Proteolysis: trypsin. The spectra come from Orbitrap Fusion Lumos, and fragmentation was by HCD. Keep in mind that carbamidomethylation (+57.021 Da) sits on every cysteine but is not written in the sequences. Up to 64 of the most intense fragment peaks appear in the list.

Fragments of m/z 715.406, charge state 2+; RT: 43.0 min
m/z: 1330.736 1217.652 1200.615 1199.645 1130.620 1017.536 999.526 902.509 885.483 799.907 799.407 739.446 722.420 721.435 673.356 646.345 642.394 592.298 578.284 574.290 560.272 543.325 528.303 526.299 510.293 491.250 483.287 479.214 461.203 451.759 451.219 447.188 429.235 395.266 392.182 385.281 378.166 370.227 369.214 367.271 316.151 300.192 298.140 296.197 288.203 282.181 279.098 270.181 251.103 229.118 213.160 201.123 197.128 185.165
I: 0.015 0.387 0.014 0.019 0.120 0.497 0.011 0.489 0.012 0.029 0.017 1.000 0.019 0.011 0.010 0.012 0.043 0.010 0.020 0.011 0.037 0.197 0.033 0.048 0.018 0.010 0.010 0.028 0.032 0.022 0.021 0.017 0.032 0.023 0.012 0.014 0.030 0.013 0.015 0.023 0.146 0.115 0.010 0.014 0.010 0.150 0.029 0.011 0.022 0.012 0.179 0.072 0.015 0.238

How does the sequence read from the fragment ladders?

Taking the precursor at m/z 715.406 with its charge of 2+, we get a neutral mass of 1428.797 Da.

y ions read from the C-terminal end; the starting point is water plus a proton (19.018):
y2 288.203: +269.185 = a gap consistent with L/I + R
y 543.325: +255.122 = a gap that this step does not resolve
y 642.394: +99.069 = V
y 739.446: +97.052 = P
y 902.509: +163.063 = Y
y 1017.536: +115.027 = D
y 1130.620: +113.084 = L/I
y 1217.652: +87.032 = S
y 1330.736: +113.084 = L/I
The whole peptide (MH+) lies 99.07 above the last y ion, matching V

b series, N-terminal residue first, counted from a proton (1.007):
b2 213.160: +212.153 = a gap consistent with L/I + V
b3 300.192: +87.032 = S
b5 528.303: +228.111 = a gap consistent with D + L/I, or E + V, or M + P

So far the sequence reads VLSLDYPV(255.122 Da)(269.185 Da), with masses in place of the unread parts. Read L as L or I.

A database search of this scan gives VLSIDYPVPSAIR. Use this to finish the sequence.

Gap 255.122 -> PSA (255.122)
Gap 269.185 -> IR (269.185)
Total: 1428.798 Da calculated, 1428.797 Da from the precursor.

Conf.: confident, 99%
Peak identities:
mz,ion
185.165,a2
197.128,int. PV
201.123,int. LS
213.160,b2
229.118,int. ID
251.103,int. DY-CO
279.098,int. DY
282.181,b3-H2O
288.203,y2
298.140,int. SID-H2O
300.192,b3
316.151,int. SID
369.214,int. PSAI
370.227,y7²⁺
392.182,int. IDY
395.266,b4-H2O
429.235,int. LSID
451.759,y8²⁺
479.214,int. SIDY
510.293,b5-H2O
526.299,y5-NH3
528.303,b5
543.325,y5
642.394,y6
673.356,b6-H2O
721.435,y7-H2O
722.420,y7-NH3
739.446,y7
885.483,y8-NH3
902.509,y8
999.526,y9-H2O
1017.536,y9
1130.620,y10
1199.645,y11-H2O
1217.652,y11
1330.736,y12